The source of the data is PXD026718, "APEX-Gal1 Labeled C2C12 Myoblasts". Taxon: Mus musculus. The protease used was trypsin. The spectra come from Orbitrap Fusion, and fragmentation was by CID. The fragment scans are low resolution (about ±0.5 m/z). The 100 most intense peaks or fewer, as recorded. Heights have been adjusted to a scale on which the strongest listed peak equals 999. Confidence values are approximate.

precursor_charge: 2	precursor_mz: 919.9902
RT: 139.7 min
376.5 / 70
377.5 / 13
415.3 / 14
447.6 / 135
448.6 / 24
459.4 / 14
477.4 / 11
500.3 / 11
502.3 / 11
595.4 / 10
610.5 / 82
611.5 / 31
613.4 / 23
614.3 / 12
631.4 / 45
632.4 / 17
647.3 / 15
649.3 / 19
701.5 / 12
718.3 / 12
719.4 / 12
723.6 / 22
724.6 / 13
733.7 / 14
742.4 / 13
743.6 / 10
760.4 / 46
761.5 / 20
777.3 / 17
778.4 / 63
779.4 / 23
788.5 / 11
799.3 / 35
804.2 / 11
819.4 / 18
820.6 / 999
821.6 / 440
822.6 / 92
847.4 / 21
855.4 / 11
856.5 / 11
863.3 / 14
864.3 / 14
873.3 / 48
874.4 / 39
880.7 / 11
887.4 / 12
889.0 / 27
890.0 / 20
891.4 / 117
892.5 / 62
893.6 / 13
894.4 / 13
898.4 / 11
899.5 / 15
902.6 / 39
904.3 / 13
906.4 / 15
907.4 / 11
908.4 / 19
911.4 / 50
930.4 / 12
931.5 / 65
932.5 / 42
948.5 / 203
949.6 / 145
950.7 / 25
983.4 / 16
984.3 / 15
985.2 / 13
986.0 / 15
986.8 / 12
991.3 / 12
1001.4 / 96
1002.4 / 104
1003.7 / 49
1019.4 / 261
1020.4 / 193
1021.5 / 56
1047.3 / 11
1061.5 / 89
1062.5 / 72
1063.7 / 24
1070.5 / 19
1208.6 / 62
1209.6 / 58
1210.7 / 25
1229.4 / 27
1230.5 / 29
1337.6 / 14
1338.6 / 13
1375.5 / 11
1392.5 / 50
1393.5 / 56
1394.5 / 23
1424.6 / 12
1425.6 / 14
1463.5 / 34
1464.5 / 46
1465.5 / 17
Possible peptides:
  LEGDSEFLQPLYAK(+229.16) (0.99)
Chemical formula: C82[13C]4H132N17[15N]O26
Mass error: -0.3 ppm
Intensity explained: 72%
Bond coverage: 7 of 13
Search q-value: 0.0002
Source protein: Delta-sarcoglycan (Sgcd, P82347)
Location: 78-91
Species: Mus musculus
Precursor neutral mass: 1837.966 Da
Residues whose order the peaks leave open: L1-E6, A13-K14
Marked peaks:
- 447.6: y2
- 448.6: y2+i
- 610.5: y3
- 611.5: y3+i
- 613.4: b6-H2O
- 614.3: b6-H2O+i
- 631.4: b6
- 632.4: b6+i
- 723.6: y4
- 724.6: y4+i
- 760.4: b7-H2O
- 761.5: b7-H2O+i
- 778.4: b7
- 779.4: b7+i
- 820.6: y5
- 821.6: y5+i
- 873.3: b8-H2O
- 891.4: b8
- 892.5: b8+i
- 931.5: y6-NH3
- 932.5: y6-NH3+i
- 948.5: y6
- 949.6: y6+i
- 1001.4: b9-H2O
- 1002.4: b9-NH3
- 1019.4: b9
- 1020.4: b9+i
- 1061.5: y7
- 1062.5: y7+i
- 1208.6: y8
- 1209.6: y8+i
- 1229.4: b11